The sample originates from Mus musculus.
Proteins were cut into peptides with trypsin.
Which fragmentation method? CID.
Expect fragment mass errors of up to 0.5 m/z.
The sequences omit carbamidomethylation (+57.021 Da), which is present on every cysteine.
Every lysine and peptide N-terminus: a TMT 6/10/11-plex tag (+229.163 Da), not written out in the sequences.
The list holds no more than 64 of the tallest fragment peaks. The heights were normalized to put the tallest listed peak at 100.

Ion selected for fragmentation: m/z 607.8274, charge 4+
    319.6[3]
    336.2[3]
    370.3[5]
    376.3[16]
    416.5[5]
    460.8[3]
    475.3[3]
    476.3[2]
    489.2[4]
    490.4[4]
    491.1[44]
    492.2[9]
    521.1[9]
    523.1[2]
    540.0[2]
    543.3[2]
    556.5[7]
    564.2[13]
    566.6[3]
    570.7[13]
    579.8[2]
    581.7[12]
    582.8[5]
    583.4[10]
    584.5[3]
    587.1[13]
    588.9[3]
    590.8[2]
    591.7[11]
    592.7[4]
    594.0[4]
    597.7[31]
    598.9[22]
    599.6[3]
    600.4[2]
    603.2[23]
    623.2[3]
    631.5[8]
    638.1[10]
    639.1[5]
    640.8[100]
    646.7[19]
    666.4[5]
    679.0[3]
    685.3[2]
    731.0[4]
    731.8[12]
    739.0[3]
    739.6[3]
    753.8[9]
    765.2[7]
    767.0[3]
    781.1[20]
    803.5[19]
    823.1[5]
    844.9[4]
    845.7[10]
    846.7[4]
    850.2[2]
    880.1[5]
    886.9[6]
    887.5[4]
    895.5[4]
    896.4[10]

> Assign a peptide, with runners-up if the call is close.
MSDKPDLSEVETFDK
How sure: confident

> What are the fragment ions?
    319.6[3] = unassigned
    336.2[3] = unassigned
    370.3[5] = unassigned
    376.3[16] = y1
    416.5[5] = unassigned
    460.8[3] = unassigned
    475.3[3] = unassigned
    476.3[2] = unassigned
    489.2[4] = unassigned
    490.4[4] = unassigned
    491.1[44] = y2
    492.2[9] = y2 M+1
    521.1[9] = unassigned
    523.1[2] = unassigned
    540.0[2] = unassigned
    543.3[2] = unassigned
    556.5[7] = unassigned
    564.2[13] = unassigned
    566.6[3] = unassigned
    570.7[13] = unassigned
    579.8[2] = unassigned
    581.7[12] = unassigned
    582.8[5] = unassigned
    583.4[10] = y8-H2O²⁺
    584.5[3] = unassigned
    587.1[13] = unassigned
    588.9[3] = unassigned
    590.8[2] = unassigned
    591.7[11] = unassigned
    592.7[4] = unassigned
    594.0[4] = unassigned
    597.7[31] = unassigned
    598.9[22] = unassigned
    599.6[3] = unassigned
    600.4[2] = unassigned
    603.2[23] = parent-H2O⁴⁺
    623.2[3] = unassigned
    631.5[8] = unassigned
    638.1[10] = y3
    639.1[5] = y3 M+1
    640.8[100] = unassigned
    646.7[19] = unassigned
    666.4[5] = unassigned
    679.0[3] = unassigned
    685.3[2] = unassigned
    731.0[4] = unassigned
    731.8[12] = b9²⁺
    739.0[3] = unassigned
    739.6[3] = unassigned
    753.8[9] = unassigned
    765.2[7] = unassigned
    767.0[3] = unassigned
    781.1[20] = b10²⁺
    803.5[19] = unassigned
    823.1[5] = unassigned
    844.9[4] = unassigned
    845.7[10] = b11²⁺
    846.7[4] = unassigned
    850.2[2] = unassigned
    880.1[5] = unassigned
    886.9[6] = unassigned
    887.5[4] = unassigned
    895.5[4] = unassigned
    896.4[10] = b12²⁺

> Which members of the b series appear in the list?
b9, b10, b11 and b12.